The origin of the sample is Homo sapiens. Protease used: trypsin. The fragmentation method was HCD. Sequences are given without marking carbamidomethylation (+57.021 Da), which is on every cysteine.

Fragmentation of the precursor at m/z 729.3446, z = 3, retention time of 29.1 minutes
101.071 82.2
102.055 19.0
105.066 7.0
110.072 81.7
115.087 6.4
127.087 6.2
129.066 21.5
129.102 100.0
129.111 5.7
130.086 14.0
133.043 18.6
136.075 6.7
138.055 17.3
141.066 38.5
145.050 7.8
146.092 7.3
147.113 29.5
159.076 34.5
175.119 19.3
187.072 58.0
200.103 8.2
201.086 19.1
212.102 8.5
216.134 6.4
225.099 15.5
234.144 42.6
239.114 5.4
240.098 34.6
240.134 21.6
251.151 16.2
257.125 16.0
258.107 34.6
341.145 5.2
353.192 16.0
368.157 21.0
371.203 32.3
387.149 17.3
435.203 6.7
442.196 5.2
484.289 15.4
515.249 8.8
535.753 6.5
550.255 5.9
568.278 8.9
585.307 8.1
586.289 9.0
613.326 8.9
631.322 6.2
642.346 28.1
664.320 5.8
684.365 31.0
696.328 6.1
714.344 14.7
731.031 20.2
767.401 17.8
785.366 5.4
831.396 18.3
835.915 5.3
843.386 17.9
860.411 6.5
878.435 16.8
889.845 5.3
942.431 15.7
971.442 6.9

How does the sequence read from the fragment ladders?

The neutral mass calculated from the precursor m/z 729.3446 and charge 3+ is 2185.012 Da.

Beginning at water plus a proton (19.018), read the y ions from the C-terminus:
y1 147.113: +128.095 = K
y2 234.144: +87.031 = S
y3 371.203: +137.059 = H
y4 484.289: +113.086 = L/I
y5 613.326: +129.037 = E
y6 684.365: +71.039 = A
y7 831.396: +147.031 = M(+15.99)
Between the last y ion and the whole peptide (MH+): 1354.62 = an unread stretch

b ions in order from the N-terminus, measured from a proton (1.007):
b? 187.072: +186.065 = a gap, perhaps W, or A + D, or E + G
b? 258.107: +71.035 = A
b? 387.149: +129.042 = E
b? 515.249: +128.100 = K
b? 586.289: +71.040 = A
b? 714.344: +128.055 = Q
b? 843.386: +129.042 = E
b? 971.442: +128.056 = Q

The complement of y 831.396 lies 384.19 from b 971.442: an unread stretch

The steps fix [186.065]AEKAQEQ[384.19]M(+15.99)AELHSK, where a mass stands for residues that they leave open. Any L could be I.

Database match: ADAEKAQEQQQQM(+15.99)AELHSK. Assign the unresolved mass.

186.065 = AD (calculated 186.064)
384.19 = QQQ (calculated 384.176)
The peptide's calculated mass is 2185.007 Da.

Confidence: 0.99
Peak assignments: {"y(1) +K": 147.113, "y(2) +S": 234.144, "y(3) +H": 371.203, "y(4) +L": 484.289, "y(5) +E": 613.326, "y(6) +A": 684.365, "y(7) +M(+15.99)": 831.396, "b(2) +AD": 187.072, "b(3) +A": 258.107, "b(4) +E": 387.149, "b(5) +K": 515.249, "b(6) +A": 586.289, "b(7) +Q": 714.344, "b(8) +E": 843.386, "b(9) +Q": 971.442, "b(10)²⁺ +Q": 550.255, "y(1)-H2O": 129.102, "y(1)-NH3": 130.086, "y(2)-H2O": 216.134, "y(3)-H2O": 353.192, "y(7)-CH4SO": 767.401, "y(8)-NH3": 942.431, "y(9)-NH3²⁺": 535.753, "b(3)-H2O": 240.098, "b(6)-H2O": 568.278, "b(7)-H2O": 696.328, "a(2)": 159.076, "int. AQ": 200.103, "int. AE": 201.086, "int. HS": 225.099, "int. LH": 251.151, "int. QQ": 257.125, "immonium Q": 101.071, "immonium E": 102.055, "immonium H": 110.072}